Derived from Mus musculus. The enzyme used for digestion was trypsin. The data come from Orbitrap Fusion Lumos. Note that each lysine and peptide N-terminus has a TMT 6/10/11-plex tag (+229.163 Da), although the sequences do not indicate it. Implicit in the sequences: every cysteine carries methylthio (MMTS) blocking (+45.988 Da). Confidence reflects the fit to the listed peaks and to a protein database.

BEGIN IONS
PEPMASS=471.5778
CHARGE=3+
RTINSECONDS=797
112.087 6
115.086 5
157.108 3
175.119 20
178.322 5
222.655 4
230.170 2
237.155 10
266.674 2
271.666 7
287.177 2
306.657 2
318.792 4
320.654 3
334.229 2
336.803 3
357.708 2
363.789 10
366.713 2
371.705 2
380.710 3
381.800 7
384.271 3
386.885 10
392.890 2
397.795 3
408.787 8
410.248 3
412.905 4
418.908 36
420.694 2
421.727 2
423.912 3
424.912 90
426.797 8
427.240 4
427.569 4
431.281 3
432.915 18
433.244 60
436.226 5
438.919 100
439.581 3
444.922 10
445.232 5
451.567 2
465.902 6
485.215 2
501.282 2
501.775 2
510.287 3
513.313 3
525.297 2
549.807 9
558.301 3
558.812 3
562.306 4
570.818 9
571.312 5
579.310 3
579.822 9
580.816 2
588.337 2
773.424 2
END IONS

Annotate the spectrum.
175.119 (y1 +R), 222.655 (y3^2 +LR), 287.177 (y4^2 +E), 773.424 (y6 +AE), 237.155 (b2^2 +SR), 320.654 (b3^2 +S[+79.9663]), 420.694 (b5^2 +AE), 485.215 (b6^2 +E), 157.108 (y1-H2O), 421.727 (y7-H3PO4^2), 271.666 (b3-H3PO4^2), 371.705 (b5-H3PO4^2), 436.226 (b6-H3PO4^2), 570.818 (b8-H3PO4^2), 438.919 (precursor-H3PO4^3), 465.902 (precursor-NH3^3), 112.087 (R-NH3 immonium), 230.170 (intact tag)

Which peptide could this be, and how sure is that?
{"SRS[+79.9663]AEELRR": "95%"}

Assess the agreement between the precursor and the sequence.
m/z calculated: 471.5785. Resulting error: -1.4 ppm.

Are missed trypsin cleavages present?
Number missed: 2, directly after R2 and R8.

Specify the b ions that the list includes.
b2, b3, b5 and b6.